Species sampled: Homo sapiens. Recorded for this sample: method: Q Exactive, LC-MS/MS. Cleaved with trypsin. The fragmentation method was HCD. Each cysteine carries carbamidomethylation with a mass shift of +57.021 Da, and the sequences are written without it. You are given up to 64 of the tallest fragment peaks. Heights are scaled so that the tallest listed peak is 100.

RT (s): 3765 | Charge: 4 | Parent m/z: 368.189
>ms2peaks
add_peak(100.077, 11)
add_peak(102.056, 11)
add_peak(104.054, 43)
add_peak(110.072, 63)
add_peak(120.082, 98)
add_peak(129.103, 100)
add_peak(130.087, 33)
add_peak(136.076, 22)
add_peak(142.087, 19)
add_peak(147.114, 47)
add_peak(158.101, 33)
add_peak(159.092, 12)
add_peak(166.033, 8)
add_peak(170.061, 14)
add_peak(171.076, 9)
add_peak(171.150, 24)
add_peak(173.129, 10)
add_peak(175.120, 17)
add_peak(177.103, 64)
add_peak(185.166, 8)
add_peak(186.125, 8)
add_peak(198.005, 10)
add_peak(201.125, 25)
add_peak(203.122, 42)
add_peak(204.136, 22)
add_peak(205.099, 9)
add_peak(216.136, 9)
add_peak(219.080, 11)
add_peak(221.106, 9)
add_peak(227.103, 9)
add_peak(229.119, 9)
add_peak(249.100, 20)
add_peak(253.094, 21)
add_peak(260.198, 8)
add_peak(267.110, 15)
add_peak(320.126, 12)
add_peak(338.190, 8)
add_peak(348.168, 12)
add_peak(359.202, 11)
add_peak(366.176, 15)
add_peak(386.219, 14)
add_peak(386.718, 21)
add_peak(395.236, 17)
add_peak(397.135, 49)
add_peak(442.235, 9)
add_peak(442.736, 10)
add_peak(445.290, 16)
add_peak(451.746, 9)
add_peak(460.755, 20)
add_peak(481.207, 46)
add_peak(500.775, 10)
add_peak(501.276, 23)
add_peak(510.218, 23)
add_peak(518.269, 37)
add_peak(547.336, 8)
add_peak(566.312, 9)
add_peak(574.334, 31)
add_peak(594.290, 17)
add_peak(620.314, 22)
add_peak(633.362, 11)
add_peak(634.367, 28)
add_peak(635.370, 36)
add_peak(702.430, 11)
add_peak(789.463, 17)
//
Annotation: 102.06 = Imm-E, 104.05 = Imm-M, 120.08 = Imm-F, 129.10 = y1-H2O, 130.09 = y1-NH3, 147.11 = y1, 203.12 = a2, 320.13 = internal GFD, 386.72 = y7-NH3 2+, 395.24 = y7 2+, 445.29 = y4, 451.75 = y8-H2O 2+, 460.76 = y8 2+, 518.27 = y9 2+, 574.33 = y5, 620.31 = y11 2+, 702.43 = y6, 789.46 = y7
Possible sequences:
1. MVGFDMSKEAARK: 0.99
PTMs: none
Intensity explained: 41%
Observed mass: 1468.727 Da
Order taken from the database: M1-V2, G3-F4, A10-R12